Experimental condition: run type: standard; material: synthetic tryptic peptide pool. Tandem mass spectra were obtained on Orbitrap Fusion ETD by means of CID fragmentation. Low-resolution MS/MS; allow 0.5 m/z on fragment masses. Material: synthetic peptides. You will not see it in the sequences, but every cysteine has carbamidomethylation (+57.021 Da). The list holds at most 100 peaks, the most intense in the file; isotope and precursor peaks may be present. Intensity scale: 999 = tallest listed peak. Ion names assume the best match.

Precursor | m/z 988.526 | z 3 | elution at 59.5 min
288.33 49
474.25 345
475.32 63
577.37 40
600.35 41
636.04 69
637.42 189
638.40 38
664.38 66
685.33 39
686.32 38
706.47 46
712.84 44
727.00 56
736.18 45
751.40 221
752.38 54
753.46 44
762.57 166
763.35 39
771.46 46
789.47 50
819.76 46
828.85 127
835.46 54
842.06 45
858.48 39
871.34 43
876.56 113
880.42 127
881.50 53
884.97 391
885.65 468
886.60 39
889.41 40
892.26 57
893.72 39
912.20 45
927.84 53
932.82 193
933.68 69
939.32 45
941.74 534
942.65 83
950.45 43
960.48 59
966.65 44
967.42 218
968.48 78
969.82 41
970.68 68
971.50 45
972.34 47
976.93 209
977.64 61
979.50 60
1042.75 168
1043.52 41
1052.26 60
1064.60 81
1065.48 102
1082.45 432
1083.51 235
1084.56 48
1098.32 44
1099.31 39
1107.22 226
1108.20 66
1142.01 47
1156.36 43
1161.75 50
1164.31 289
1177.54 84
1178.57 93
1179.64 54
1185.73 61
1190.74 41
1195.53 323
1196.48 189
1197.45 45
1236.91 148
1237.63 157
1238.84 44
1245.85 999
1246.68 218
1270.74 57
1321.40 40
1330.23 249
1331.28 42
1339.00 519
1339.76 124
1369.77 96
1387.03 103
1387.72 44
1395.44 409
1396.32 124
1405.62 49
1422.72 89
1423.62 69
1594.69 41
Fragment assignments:
- y3, 474.25
- y4, 637.42
- y5, 751.40
- y6, 880.42
- y7, 967.42
- y8, 1082.45
- y9, 1195.53
- y11, 1422.72
- y13, 1594.69
- b5, 577.37
- b6, 664.38
- b11++, 600.35
- b12, 1270.74
- b13, 1369.77
- b13++, 685.33
- b15++, 771.46
- b16++, 828.85
- b17++, 884.97
- b18++, 941.74
- b20++, 1042.75
- b21++, 1107.22
- b22++, 1164.31
- b23++, 1245.85
- b24++, 1339.00
- b25++, 1395.44
- y7-NH3, 950.45
- y8-NH3, 1065.48
- y9-H2O, 1177.54
- y9-NH3, 1178.57
- y11-NH3, 1405.62
- b8-H2O, 858.48
- b15-H2O++, 762.57
- y3 iso1, 475.32
- y4 iso1, 638.40
- y5 iso1, 752.38
- y6 iso1, 881.50
- y7 iso1, 968.48
- y8 iso1, 1083.51
- y9-NH3 iso1, 1179.64
- y9 iso1, 1196.48
- y11 iso1, 1423.62
Putative peptide: VLNHLSPDLPLAVTANLIDSENYWLR (99%)
Mods: none
Elemental formula: C135H211N35O40
Monoisotopic mass: 2962.5553 Da
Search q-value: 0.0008
Residues whose order the peaks leave open: V1-L5, P7-L11, T14-A15